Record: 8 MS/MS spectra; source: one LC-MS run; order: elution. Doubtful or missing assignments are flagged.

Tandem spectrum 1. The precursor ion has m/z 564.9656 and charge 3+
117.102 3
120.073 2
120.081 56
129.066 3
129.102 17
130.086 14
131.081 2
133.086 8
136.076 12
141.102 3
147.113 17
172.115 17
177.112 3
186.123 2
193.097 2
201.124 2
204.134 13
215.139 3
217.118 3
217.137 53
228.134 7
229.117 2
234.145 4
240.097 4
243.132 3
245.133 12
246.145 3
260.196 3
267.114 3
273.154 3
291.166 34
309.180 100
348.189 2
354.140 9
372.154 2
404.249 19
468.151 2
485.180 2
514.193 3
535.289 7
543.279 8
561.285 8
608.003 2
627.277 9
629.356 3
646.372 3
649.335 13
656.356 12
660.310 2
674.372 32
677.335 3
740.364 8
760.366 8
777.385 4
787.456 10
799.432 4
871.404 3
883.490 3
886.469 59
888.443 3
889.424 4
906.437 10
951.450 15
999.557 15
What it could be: {"KTETTLIEQNMLSK(+57.02)": "65%"}
Precursor neutral mass: 1691.875 Da
Labelled peaks: 291.166 [y2] | 674.372 [b6] | 404.249 [y3] | 649.335 [y5] | 204.134 [y1] | 656.356 [b6-H2O] | 906.437 [y7] | 787.456 [b7] | 354.140 [internal-EQN-H2O] | 543.279 [b5-H2O] | 760.366 [y6-NH3] | 561.285 [b5] | 535.289 [y4] | 777.385 [y6] | 646.372 [a6] | 273.154 [y2-H2O] | 372.154 [internal-EQN] | 186.123 [y1-H2O]

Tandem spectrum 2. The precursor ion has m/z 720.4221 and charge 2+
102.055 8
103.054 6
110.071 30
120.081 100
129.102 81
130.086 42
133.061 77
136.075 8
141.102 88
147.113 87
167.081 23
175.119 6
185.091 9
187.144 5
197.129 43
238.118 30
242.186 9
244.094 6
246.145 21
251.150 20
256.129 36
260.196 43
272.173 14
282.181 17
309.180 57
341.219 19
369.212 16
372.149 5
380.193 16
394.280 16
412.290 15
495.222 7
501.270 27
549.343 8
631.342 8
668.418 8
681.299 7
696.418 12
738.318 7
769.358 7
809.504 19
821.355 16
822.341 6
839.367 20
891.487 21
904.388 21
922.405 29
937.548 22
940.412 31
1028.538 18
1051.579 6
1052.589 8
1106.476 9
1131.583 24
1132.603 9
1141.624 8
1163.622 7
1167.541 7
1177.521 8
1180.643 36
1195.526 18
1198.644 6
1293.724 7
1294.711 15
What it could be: none found
Precursor neutral mass: 1438.830 Da

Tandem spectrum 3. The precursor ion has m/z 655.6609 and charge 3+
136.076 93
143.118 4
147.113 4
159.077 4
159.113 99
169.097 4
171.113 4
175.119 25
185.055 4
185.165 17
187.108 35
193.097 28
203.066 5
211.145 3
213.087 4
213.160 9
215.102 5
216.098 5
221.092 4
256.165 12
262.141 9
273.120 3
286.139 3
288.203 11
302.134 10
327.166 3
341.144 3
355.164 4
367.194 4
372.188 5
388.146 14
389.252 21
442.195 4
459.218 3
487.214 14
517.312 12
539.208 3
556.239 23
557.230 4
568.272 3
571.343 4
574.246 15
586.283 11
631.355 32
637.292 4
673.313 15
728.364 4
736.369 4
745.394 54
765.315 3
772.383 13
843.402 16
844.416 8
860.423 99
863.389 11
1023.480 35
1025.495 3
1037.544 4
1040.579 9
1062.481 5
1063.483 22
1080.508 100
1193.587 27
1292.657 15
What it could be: {"SVDSQGVVIGYN(+0.98)NNQTLR": "99%"}
Theoretical neutral mass: 1963.9599 Da
Precursor mass error: +0.5 ppm
Protein match: HugZ family heme oxygenase (HG562_01845, A0AAE7TS34)
Location: 37-54
Precursor neutral mass: 1963.961 Da
Residues the ladder does not order: S1-V2, S4-G6
Labelled peaks: 1080.508 [y9] | 860.423 [y7] | 159.113 [a2] | 136.076 [Imm-Y] | 745.394 [y6] | 187.108 [b2] | 1023.480 [y8] | 631.355 [y5] | 193.097 [internal-GY-CO] | 1193.587 [y10] | 175.119 [y1] | 556.239 [b6-H2O] | 1063.483 [y9-NH3] | 389.252 [y3] | 185.165 [internal-VI-CO] | 843.402 [y7-NH3] | 574.246 [b6] | 1292.657 [y11] | 673.313 [b7] | 388.146 [internal-DSQG] | 772.383 [b8] | 256.165 [internal-GVV] | 517.312 [y4] | 288.203 [y2] | 302.134 [b3] | 213.160 [internal-VI] | 216.098 [internal-SQ] | 215.102 [internal-VD] | 372.188 [internal-SQGV] | 203.066 [internal-DS] | 221.092 [internal-GY] | 171.113 [internal-IG] | 169.097 [b2-H2O] | 143.118 [internal-IG-CO] | 185.055 [internal-DS-H2O] | 728.364 [y6-NH3] | 273.120 [internal-SQG]

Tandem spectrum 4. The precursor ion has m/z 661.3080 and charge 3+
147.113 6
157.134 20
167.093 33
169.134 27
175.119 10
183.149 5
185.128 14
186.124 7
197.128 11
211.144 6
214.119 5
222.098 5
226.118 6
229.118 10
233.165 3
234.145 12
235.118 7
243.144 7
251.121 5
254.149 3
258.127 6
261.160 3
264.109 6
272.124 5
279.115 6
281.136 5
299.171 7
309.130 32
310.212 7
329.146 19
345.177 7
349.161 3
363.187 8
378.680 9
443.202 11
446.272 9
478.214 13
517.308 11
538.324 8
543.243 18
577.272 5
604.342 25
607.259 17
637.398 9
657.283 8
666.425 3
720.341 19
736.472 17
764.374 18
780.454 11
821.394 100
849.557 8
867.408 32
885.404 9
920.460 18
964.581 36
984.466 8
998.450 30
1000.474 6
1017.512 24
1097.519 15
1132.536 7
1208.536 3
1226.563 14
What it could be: {"(+57.02)-HNPHNVEVMFLEDESK": "50%", "H(+57.02)NPHNVEVMFLEDESK": "20%"}
Too few site-determining ions to place the modification firmly.
Precursor neutral mass: 1980.902 Da
Labelled peaks (first sequence): 167.093 [a1] | 867.408 [y7] | 309.130 [b2] | 998.450 [y8] | 720.341 [y6] | 329.146 [b5++] | 543.243 [b4] | 607.259 [y5] | 1097.519 [y9] | 1226.563 [y10] | 478.214 [y4] | 234.145 [y2] | 443.202 [b7++] | 885.404 [b7] | 378.680 [b6++] | 657.283 [b5] | 984.466 [b8] | 363.187 [y3] | 345.177 [y3-H2O] | 147.113 [y1] | 272.124 [b4++] | 281.136 [a2] | 577.272 [internal-PHNVE] | 349.161 [internal-NPH]

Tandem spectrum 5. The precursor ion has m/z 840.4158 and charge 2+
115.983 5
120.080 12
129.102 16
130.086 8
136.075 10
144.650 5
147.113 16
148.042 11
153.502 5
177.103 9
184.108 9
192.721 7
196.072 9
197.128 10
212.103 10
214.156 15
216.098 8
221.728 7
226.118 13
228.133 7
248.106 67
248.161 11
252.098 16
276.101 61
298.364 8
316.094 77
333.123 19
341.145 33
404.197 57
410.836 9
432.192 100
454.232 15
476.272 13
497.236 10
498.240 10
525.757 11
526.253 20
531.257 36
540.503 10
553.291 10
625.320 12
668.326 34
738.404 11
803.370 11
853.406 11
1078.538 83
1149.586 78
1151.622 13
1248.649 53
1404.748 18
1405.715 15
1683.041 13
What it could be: {"(+57.02)-M(+15.99)AGVVAPQDIVDYTK": "65%"}
Precursor neutral mass: 1678.817 Da
Labelled peaks: 432.192 [b4] | 1078.538 [y9] | 1149.586 [y10] | 248.106 [a2] | 276.101 [b2] | 404.197 [a4] | 1248.649 [y11] | 531.257 [b5] | 668.326 [internal-PQDIVD] | 341.145 [internal-PQD] | 526.253 [y4] | 333.123 [b3] | 1404.748 [y13] | 147.113 [y1] | 129.102 [y1-H2O] | 454.232 [internal-PQDI] | 226.118 [internal-PQ] | 625.320 [y5] | 738.404 [y6] | 248.161 [y2] | 212.103 [b2-CH4SO] | 136.075 [Imm-Y] | 130.086 [y1-NH3] | 228.133 [internal-AGV]

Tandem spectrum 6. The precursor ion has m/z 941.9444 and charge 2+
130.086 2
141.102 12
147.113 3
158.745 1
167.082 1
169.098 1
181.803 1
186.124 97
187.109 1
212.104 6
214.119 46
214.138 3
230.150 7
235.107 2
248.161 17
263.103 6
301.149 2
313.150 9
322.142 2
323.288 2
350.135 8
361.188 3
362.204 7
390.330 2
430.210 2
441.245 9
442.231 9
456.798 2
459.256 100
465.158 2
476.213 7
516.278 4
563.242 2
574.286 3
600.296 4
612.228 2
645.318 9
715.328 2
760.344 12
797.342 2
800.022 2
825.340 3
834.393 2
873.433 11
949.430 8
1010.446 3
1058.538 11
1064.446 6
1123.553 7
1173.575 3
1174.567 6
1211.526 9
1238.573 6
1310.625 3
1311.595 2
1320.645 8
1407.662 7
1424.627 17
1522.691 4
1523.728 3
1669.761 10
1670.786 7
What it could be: {"(+57.02)-GVFDSFDGKIDADPNTK": "75%"}
Precursor neutral mass: 1881.874 Da
Labelled peaks: 459.256 [y4] | 186.124 [a2] | 214.119 [b2] | 1424.627 [b13] | 248.161 [y2] | 760.344 [y7] | 1058.538 [y10] | 873.433 [y8] | 1669.761 [y15] | 313.150 [internal-PNT] | 442.231 [y4-NH3] | 441.245 [y4-H2O] | 645.318 [y6] | 1320.645 [y12] | 350.135 [internal-FDS] | 362.204 [y3] | 230.150 [y2-H2O] | 1123.553 [b10] | 476.213 [b4] | 1407.662 [y13] | 1238.573 [b11] | 212.104 [internal-PN] | 263.103 [internal-FD] | 1522.691 [y14] | 574.286 [y5] | 1010.446 [b9] | 1173.575 [y11] | 361.188 [b3] | 825.340 [b7] | 147.113 [y1] | 797.342 [a7] | 130.086 [y1-NH3] | 563.242 [b5] | 465.158 [internal-DSFD] | 301.149 [internal-DGK] | 235.107 [internal-SF]

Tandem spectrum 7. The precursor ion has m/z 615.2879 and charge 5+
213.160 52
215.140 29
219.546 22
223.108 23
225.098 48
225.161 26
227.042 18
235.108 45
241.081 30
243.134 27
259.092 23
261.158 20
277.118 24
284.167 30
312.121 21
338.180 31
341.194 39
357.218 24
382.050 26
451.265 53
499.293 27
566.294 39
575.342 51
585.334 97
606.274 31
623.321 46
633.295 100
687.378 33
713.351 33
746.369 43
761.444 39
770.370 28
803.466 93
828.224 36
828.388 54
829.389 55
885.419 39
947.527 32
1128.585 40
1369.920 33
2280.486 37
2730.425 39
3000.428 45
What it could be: {"HSLLDFDKPVSYGAQAEEEWHYEH(+57.02)K": "35%"}
Precursor neutral mass: 3071.403 Da
Labelled peaks: 633.295 [y4] | 829.389 [b7 isotope] | 828.388 [b7] | 451.265 [b4] | 225.098 [b2] | 341.194 [y2] | 566.294 [b5] | 713.351 [b6] | 338.180 [b3] | 770.370 [y5]

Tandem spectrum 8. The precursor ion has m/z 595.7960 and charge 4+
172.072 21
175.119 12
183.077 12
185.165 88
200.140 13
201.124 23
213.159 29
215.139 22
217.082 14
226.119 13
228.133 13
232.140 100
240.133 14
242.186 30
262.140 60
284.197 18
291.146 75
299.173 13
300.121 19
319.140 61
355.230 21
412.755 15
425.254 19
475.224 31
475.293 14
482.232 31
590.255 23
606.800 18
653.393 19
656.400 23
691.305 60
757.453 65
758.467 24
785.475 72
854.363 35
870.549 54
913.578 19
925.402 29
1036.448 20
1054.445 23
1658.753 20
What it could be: {"LVAAINAVTSETGVEAYTDQN(+0.98)GR": "98%"}
Theoretical neutral mass: 2379.1554 Da
Precursor mass error: -0.2 ppm
Precursor neutral mass: 2379.155 Da
Residues the ladder does not order: L1-V2, I5-A7, V8-V14, Q20-N21
Labelled peaks: 232.140 [y2] | 185.165 [a2] | 691.305 [y6] | 854.363 [y7] | 475.224 [y4] | 925.402 [y8] | 213.159 [b2] | 590.255 [y5] | 1054.445 [y9] | 355.230 [b4] | 653.393 [b7] | 284.197 [b3] | 299.173 [internal-AIN] | 175.119 [y1]

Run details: Experimental condition: organism: Helicobacter pylori. Enzymatic digestion was performed using trypsin.